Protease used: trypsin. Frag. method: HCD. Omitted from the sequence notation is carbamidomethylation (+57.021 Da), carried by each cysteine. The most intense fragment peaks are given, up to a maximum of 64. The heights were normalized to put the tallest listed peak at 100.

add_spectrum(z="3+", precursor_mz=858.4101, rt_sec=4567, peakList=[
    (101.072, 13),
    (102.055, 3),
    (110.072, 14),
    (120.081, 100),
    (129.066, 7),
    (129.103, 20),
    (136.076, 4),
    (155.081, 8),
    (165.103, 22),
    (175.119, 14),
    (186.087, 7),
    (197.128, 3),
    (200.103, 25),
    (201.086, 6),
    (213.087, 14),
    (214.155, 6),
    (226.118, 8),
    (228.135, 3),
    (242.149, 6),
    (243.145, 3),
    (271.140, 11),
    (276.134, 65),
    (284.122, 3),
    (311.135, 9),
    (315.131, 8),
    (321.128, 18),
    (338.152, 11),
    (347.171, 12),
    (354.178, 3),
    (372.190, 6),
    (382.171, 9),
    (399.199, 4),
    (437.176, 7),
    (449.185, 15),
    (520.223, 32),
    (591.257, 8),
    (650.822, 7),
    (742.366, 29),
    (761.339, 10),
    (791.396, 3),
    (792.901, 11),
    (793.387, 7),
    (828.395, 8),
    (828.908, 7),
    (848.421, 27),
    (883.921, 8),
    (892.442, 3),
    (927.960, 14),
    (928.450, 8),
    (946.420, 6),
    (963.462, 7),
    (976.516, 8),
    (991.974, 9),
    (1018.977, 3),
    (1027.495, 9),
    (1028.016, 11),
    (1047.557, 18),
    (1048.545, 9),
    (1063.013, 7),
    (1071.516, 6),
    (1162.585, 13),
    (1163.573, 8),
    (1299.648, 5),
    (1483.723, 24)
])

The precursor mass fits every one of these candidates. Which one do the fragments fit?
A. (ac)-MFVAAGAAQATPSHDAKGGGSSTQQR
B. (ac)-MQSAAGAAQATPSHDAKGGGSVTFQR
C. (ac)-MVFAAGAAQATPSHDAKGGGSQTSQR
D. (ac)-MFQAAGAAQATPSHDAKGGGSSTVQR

Pick D, (ac)-MFQAAGAAQATPSHDAKGGGSSTVQR. Looking at matched b and y ions, we get 2 for A, 1 for B, 1 for C and 21 for D.

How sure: 0.99
Peak labels:
mz,ion
101.07,imm(Q)
110.07,imm(H)
120.08,imm(F)
129.07,internal AG
175.12,y1+
200.10,internal QA
228.14,internal VQ
243.15,y4-H2O++
271.14,internal QAA
276.13,internal FQ
321.13,b2+
347.17,internal FQA
372.19,internal AQAT
437.18,internal PSHD
449.19,b3+
520.22,b4+
591.26,b5+
742.37,y15++
791.40,y8+
792.90,y16++
828.40,y17++
848.42,y9+
883.92,y18-NH3++
892.44,y18++
927.96,y19++
963.46,y20++
976.52,y10+
991.97,y21++
1018.98,y22-NH3++
1027.50,y22++
1047.56,y11+
1063.01,y23++
1162.59,y12+
1299.65,y13+
1483.72,y15+